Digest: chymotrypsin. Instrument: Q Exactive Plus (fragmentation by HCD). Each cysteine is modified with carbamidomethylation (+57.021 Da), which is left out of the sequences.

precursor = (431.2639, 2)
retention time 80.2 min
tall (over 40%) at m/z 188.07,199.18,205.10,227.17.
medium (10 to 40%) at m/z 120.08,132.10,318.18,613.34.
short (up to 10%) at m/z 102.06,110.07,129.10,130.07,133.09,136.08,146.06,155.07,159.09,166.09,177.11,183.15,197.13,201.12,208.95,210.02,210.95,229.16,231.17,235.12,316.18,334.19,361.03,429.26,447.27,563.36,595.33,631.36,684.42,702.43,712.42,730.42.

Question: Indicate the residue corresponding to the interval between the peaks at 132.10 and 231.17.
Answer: The difference is 99.07, which corresponds to valine (V), residue mass 99.07.

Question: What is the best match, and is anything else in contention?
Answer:
- HPVLPSVL (0.99)

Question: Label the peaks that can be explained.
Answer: imm H (110.07) | y1+ (132.10) | y2+ (231.17) | b2+ (235.12) | b3+ (334.19) | b4-H2O+ (429.26) | b4+ (447.27) | b6-H2O+ (613.34) | b6+ (631.36) | b7-H2O+ (712.42) | b7+ (730.42)

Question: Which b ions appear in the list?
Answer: b2, b3, b4, b6 and b7.

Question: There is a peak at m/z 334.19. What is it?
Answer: m/z 334.19, ion b3+, the first 3 residues (HPV), charge 1+.

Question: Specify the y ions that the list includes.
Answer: y1 and y2.